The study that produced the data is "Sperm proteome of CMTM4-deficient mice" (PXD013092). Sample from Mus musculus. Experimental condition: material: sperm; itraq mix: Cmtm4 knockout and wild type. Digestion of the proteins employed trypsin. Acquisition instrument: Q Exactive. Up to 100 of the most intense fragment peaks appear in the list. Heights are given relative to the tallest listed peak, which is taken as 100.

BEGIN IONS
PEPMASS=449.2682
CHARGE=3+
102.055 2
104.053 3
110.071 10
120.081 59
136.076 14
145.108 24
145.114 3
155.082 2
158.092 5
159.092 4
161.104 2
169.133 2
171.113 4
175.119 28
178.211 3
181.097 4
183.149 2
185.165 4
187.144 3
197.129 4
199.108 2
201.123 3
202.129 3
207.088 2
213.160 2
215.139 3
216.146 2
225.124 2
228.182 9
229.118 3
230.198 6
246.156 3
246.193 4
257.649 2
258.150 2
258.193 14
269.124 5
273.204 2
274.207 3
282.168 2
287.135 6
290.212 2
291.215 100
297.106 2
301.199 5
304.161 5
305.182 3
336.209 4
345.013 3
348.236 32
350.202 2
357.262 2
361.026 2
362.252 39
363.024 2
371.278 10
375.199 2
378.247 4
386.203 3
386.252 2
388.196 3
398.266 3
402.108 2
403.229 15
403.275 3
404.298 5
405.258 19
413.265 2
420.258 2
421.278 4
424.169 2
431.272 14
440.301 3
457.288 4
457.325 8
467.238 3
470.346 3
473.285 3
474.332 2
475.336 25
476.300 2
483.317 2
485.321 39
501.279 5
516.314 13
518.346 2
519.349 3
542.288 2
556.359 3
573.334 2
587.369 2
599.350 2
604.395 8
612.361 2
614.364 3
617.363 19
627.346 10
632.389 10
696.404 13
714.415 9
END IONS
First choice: (itraq4)-LLNFPTIVER, 99%
Modified residues: an iTRAQ 4-plex tag on the N-terminus
Chemical formula: C60[13C]3H104N15[15N]O16
Cleavages seen: 9 of 9
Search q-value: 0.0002
From protein: ATPase GET3 (Get3, O54984)
Position in protein: 176-185
Taxon: Mus musculus
Ions assigned:
* 102.055 = imm E
* 120.081 = imm F
* 145.108 = intact tag
* 158.092 = y_1-NH3
* 175.119 = y_1
* 230.198 = a_1
* 258.193 = b_1
* 287.135 = y_2-NH3
* 304.161 = y_2
* 371.278 = b_2
* 386.203 = y_3-NH3
* 403.229 = y_3
* 457.325 = a_3
* 485.321 = b_3
* 516.314 = y_4
* 599.350 = y_5-H2O
* 604.395 = a_4
* 617.363 = y_5
* 632.389 = b_4
* 696.404 = y_6-H2O
* 714.415 = y_6